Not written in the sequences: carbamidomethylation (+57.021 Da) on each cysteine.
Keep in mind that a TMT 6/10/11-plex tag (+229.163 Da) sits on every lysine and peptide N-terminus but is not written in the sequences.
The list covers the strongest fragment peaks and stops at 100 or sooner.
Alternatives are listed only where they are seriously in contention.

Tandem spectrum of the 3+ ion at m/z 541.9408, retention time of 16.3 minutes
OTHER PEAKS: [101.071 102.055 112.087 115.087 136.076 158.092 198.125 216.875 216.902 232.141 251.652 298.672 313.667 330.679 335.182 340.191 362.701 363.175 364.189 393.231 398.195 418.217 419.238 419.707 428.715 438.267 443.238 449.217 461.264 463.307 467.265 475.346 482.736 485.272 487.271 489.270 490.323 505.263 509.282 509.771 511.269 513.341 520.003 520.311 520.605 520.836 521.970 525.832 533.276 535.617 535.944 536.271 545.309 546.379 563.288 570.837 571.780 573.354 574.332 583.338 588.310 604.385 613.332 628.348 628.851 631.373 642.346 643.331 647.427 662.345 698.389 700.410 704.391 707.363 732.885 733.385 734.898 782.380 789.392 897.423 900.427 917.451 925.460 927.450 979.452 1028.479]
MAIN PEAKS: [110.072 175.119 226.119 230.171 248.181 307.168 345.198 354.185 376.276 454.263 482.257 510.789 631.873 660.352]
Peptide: CVHTEMM[+15.9949]NK
Certainty: 55%
Other possibilities: CVHTEM[+15.9949]MNK - 40%
Measured neutral mass: 1622.801 Da
What each peak is, taking the likeliest candidate: {"y1+": 376.28, "y2+": 490.32, "y5+": 897.42, "y5++": 449.22, "b2+": 489.27, "b3++": 313.67, "b4++": 364.19, "b5++": 428.72, "y3-CH4SO+": 573.35, "b5-H2O++": 419.71, "precursor-CH4SO+++": 520.61, "precursor-H2O+++": 535.94, "precursor-NH3+++": 536.27, "immonium E": 102.06, "immonium H": 110.07, "tag ion": 230.17}

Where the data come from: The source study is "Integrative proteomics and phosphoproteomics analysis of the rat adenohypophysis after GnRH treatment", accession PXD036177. This one is from Rattus norvegicus. Conditions of this sample: material: adenohypophysis; multiplexed conditions: negative control and GnRH (gonadorelin) treated. Proteins were subjected to digestion with trypsin. For these measurements the instrument was Q Exactive HF and fragmentation was done by HCD.